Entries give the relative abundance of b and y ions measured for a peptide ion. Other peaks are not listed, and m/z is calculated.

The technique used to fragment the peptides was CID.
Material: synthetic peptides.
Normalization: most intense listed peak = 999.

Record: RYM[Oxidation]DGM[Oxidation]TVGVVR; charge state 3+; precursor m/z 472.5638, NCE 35
175.119 20 y1+
265.176 40 y5++
274.187 40 y2+
315.700 50 y6++
320.172 30 b2+
373.256 70 y3+
389.218 20 y7++
393.649 120 b6++
417.729 20 y8++
430.277 999 y4+
444.173 150 b7++
493.707 480 b8++
522.218 70 b9++
529.346 120 y5+
548.760 20 y10++
571.752 60 b10++
582.234 60 b4+
621.286 20 b11++
630.393 100 y6+
639.255 40 b5+
786.291 40 b6+
887.339 40 b7+

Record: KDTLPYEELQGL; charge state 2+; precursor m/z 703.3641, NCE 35
244.129 110 b2+
317.182 40 y3+
345.177 20 b3+
430.266 70 y4+
458.261 649 b4+
488.735 20 b8++
545.277 70 b9++
555.314 50 b5+
559.309 80 y5+
609.306 240 b10++
637.817 240 b11++
688.351 60 y6+
718.377 60 b6+
847.420 130 b7+
851.415 30 y7+
948.467 999 y8+
976.462 110 b8+
1061.551 30 y9+
1089.546 120 b9+
1162.599 20 y10+
1217.605 90 b10+

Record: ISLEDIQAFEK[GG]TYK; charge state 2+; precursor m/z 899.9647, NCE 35
310.176 70 y2+
314.207 20 b3+
411.224 190 y3+
443.250 80 b4+
500.759 10 y7++
558.277 250 b5+
564.788 10 y8++
621.330 30 y9++
653.362 460 y4+
671.361 140 b6+
678.843 70 y10++
743.365 160 y11++
745.380 10 b12++
782.404 529 y5+
799.420 350 b7+
826.912 20 b13++
843.423 629 y13++
870.457 160 b8+
929.473 709 y6+
1000.510 999 y7+
1017.525 80 b9+
1128.568 879 y8+
1146.568 60 b10+
1241.652 290 y9+
1356.679 280 y10+
1388.706 100 b11+
1485.722 80 y11+
1489.753 50 b12+
1598.806 10 y12+
1652.817 50 b13+

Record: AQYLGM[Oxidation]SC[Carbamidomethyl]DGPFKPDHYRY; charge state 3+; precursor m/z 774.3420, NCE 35
363.166 110 b3+
425.696 10 y6++
476.250 20 b4+
489.743 30 y7++
501.246 10 y3+
533.272 10 b5+
611.804 10 y9++
638.305 80 y4+
640.315 240 y10++
680.307 40 b6+
697.828 10 y11++
753.331 90 y5+
821.359 110 y13++
842.361 10 b15++
850.384 100 y6+
894.877 100 y14++
923.388 829 y15++
979.930 529 y16++
1042.397 40 b9+
1061.462 999 y17++
1279.622 60 y10+

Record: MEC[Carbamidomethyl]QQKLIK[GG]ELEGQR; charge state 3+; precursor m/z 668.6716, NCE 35
245.124 40 y4++
261.090 240 b2+
303.178 60 y2+
360.199 709 y3+
366.188 20 y6++
403.170 30 b6++
421.121 280 b3+
459.712 200 b7++
487.257 539 y7++
489.242 999 y4+
516.254 90 b8++
543.799 360 y8++
549.180 130 b4+
600.341 280 y9++
602.326 929 y5+
637.323 659 b9++
677.238 110 b5+
701.844 220 b10++
728.418 310 y11++
731.368 979 y6+
758.387 460 b11++
792.447 310 y12++
805.333 230 b6+
822.908 360 b12++
851.419 110 b13++
872.462 949 y13++
915.448 170 b14++
918.417 509 b7+
936.983 250 y14++
973.506 569 y7+
1031.501 689 b8+
1086.590 100 y8+
1199.674 40 y9+
1273.639 20 b9+

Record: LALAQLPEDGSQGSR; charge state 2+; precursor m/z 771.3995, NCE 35
298.213 30 b3+
319.172 20 y3+
369.250 50 b4+
447.231 10 y4+
466.707 10 y9++
497.308 90 b5+
523.249 30 y10++
534.263 10 y5+
587.278 20 y11++
591.284 70 y6+
610.392 350 b6+
622.797 50 y12++
679.339 100 y13++
706.311 40 y7+
707.445 40 b7+
714.857 30 y14++
835.354 20 y8+
836.488 10 b8+
932.407 999 y9+
951.515 40 b9+
1045.491 220 y10+
1095.568 10 b11+
1173.549 80 y11+
1223.627 20 b12+
1244.587 30 y12+
1367.680 10 b14+

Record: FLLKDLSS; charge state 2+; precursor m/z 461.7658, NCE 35
193.082 30 y2+
261.160 410 b2+
374.244 60 b3+
409.245 80 b7++
421.193 10 y4+
549.288 140 y5+
617.366 10 b5+
662.372 999 y6+
730.450 100 b6+
775.456 30 y7+
817.482 190 b7+

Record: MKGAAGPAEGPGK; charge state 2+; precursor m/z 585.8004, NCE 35
260.143 140 b2+
301.187 30 y3+
317.164 30 b3+
328.174 50 y7++
358.208 170 y4+
388.201 80 b4+
427.722 10 y10++
459.238 180 b5+
484.237 20 b11++
487.251 30 y5+
512.748 30 b12++
516.260 100 b6+
520.280 160 y12++
558.288 30 y6+
655.341 170 y7+
684.350 30 b8+
712.362 460 y8+
783.400 370 y9+
813.392 180 b9+
854.437 90 y10+
870.414 50 b10+
911.458 999 y11+
1024.488 30 b12+
1039.553 20 y12+

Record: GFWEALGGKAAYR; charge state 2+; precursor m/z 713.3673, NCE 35
338.182 40 y2+
361.701 20 y7++
391.176 70 b3+
409.219 90 y3+
418.243 60 y8++
453.761 110 y9++
480.257 220 y4+
509.261 50 b10++
518.283 150 y10++
520.219 80 b4+
591.256 150 b5+
608.352 90 y5+
611.322 559 y11++
665.373 310 y6+
684.857 70 y12++
704.340 110 b6+
722.394 999 y7+
761.362 60 b7+
818.383 50 b8+
835.478 639 y8+
906.516 529 y9+
946.478 20 b9+
1017.515 70 b10+
1035.558 220 y10+
1088.552 40 b11+
1221.637 40 y11+
1251.616 50 b12+

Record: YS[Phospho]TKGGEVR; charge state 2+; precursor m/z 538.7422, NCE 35
175.119 120 y1+
230.629 40 y4++
259.140 20 y5++
274.187 569 y2+
280.609 30 b4++
309.120 30 b5++
323.188 70 y6++
331.069 100 b2+
337.631 10 b6++
373.711 619 y7++
403.230 50 y3+
432.117 20 b3+
451.686 30 b8++
457.211 180 y8++
460.251 160 y4+
517.273 999 y5+
560.212 90 b4+
617.233 50 b5+
645.368 110 y6+
674.255 20 b6+
746.416 160 y7+
803.297 100 b7+
902.366 60 b8+

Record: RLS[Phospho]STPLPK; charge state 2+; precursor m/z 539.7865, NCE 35
244.166 959 y2+
262.615 40 b4++
270.192 110 b2+
313.139 40 b5++
357.250 90 y3+
361.665 30 b6++
418.207 50 b7++
454.302 350 y4+
461.736 20 y8++
466.734 40 b8++
524.223 60 b4+
555.350 430 y5+
625.271 50 b5+
722.323 60 b6+
809.380 40 y7+
835.407 999 b7+
922.465 30 y8+
932.460 20 b8+

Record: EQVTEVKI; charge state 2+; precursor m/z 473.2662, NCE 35
244.658 14 y4++
258.108 68 b2+
260.197 999 y2+
295.181 14 y5++
344.716 123 y6++
357.177 68 b3+
359.265 465 y3+
407.719 438 b7++
408.745 657 y7++
458.225 68 b4+
488.308 370 y4+
587.267 82 b5+
589.356 684 y5+
686.336 123 b6+
688.424 342 y6+
814.430 123 b7+
816.483 55 y7+

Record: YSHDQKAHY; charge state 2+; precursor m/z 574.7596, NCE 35
251.103 10 b2+
319.140 90 y2+
388.162 50 b3+
390.177 30 y3+
449.712 999 y7++
484.223 559 b8++
493.228 539 y8++
503.188 150 b4+
518.272 70 y4+
631.247 30 b5+
646.331 90 y5+
759.342 40 b6+
761.358 190 y6+
830.379 50 b7+
898.417 50 y7+

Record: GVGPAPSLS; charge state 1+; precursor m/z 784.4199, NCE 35
382.208 60 b5+
403.219 999 y4+
474.256 20 y5+
479.261 20 b6+
566.293 70 b7+
571.309 150 y6+
628.330 569 y7+
679.377 699 b8+